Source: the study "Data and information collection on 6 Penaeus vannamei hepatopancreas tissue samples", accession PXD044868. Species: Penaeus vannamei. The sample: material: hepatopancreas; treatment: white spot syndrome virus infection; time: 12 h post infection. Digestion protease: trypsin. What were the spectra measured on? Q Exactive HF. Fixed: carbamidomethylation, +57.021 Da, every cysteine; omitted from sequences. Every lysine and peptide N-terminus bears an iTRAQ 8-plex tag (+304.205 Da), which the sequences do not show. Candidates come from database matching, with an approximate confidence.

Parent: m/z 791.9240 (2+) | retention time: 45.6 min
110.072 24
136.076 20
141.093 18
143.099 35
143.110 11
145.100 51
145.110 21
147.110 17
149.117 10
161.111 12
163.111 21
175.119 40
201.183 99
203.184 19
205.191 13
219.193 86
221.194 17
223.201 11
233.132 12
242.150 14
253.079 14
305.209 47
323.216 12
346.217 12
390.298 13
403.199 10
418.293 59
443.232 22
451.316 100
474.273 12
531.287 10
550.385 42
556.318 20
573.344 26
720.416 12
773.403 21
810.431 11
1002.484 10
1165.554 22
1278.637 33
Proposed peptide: LYNDIENIER
Probability: 0.99
Molecular formula: C62[13C]7H111N18[15N]O23
Theoretical neutral mass: 1581.8305 Da
Mass error: +1.8 ppm
Matched intensity: 20%
Specificity: one end was not made by the enzyme
Matched peaks: {"b1": 418.29, "y1": 175.12, "y9": 1165.55, "y6": 773.40, "Imm-Y": 136.08, "a1": 390.30, "b4": 810.43, "y4": 531.29, "y8": 1002.48}